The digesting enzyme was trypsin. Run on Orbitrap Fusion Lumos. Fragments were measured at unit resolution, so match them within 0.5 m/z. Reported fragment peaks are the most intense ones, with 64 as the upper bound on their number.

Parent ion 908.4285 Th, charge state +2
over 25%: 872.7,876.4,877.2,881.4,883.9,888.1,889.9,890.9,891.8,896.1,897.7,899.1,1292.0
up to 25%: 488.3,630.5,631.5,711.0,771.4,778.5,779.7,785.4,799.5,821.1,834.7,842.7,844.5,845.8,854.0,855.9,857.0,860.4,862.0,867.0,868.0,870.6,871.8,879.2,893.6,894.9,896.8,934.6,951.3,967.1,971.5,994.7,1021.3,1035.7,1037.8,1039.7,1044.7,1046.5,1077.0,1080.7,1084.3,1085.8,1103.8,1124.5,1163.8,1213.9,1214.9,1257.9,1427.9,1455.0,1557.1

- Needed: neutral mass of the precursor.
  Mass (neutral) 1814.842 Da, computed as (m/z − 1.00728) × 2.

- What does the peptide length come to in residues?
  It contains 15 residues.

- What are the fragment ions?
  488.3 → y4
630.5 → y6 +AA
1035.7 → y9 +EM[Oxidation]E
1163.8 → y10 +Q
1292.0 → y11 +Q
1455.0 → y12 +Y
1257.9 → b10
1427.9 → b12 +AV
893.6 → b7-NH3
1039.7 → b8-H2O
899.1 → p-H2O 2+

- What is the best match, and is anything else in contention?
  M[Oxidation]ITYQQEM[Oxidation]EAAVLEK - 0.99

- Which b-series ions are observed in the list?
  b10 and b12.

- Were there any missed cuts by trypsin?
  Zero missed sites.

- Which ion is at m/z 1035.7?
  Peak m/z 1035.7 -> y9: the last 9 residues (EMEAAVLEK), charge 1+.